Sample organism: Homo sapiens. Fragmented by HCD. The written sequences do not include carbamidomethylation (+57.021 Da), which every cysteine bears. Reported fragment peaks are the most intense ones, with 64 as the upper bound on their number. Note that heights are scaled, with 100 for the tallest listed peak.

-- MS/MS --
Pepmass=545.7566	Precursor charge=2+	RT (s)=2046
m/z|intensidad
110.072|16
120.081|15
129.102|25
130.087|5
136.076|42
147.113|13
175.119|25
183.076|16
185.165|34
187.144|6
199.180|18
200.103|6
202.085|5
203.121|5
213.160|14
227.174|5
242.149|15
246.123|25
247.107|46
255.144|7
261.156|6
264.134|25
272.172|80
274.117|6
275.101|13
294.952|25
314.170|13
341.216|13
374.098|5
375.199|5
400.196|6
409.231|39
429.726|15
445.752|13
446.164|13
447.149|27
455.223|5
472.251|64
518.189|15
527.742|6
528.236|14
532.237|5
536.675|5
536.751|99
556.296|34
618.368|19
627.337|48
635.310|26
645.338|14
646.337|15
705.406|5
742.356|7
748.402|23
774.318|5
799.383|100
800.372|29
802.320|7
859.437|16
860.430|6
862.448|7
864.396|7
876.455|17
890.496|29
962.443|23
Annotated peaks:
immonium H 110.072
immonium F 120.081
immonium Y 136.076
y1 175.119
y2-NH3 255.144
a2 264.134
y2 272.172
b2-H2O 274.117
b2-NH3 275.101
y5^2 314.170
y7^2 400.196
y3 409.231
b4-H2O 446.164
b4-NH3 447.149
b5-NH3 518.189
p-H2O^2 536.751
y4 556.296
y5 627.337
y6 742.356
y7 799.383
b7-NH3 802.320
y8 962.443
Shortlist:
1. QYGDAFHPR (99%)
Calculated mass: 1089.4992 Da
Precursor mass error: -0.5 ppm
Intensity explained: 51%
Backbone bonds with an ion: 8 of 8
Protein match: GTP-binding protein Rhes (RASD2, Q96D21)
Observed mass: 1089.499 Da